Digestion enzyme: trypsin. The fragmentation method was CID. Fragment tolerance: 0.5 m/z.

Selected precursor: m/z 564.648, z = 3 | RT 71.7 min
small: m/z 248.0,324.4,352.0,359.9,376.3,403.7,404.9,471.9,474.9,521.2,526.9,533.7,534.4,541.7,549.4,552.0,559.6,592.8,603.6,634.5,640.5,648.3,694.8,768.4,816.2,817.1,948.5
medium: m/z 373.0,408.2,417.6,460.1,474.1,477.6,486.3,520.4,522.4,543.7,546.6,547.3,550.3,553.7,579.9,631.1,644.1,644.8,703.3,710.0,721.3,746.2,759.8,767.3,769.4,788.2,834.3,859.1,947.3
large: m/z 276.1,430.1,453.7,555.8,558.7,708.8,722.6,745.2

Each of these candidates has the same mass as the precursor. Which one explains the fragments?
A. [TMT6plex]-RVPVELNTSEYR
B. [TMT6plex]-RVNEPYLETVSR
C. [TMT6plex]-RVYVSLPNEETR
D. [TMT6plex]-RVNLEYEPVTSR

The answer is [TMT6plex]-RVYVSLPNEETR, option C.

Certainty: secure, 99%
Identified fragments: 276.1 y2; 404.9 y3; 534.4 y4; 745.2 y6; 373.0 y6++; 430.1 y7++; 834.3 b5; 417.6 b5++; 947.3 b6; 474.1 b6++; 579.9 b8++; 708.8 b10++; 759.8 b11++; 816.2 b5-H2O; 644.8 b9++ or y11-H2O++; 648.3 b3 or y5; 558.7 prec-H2O+++; 746.2 y6 M+1; 948.5 b6 M+1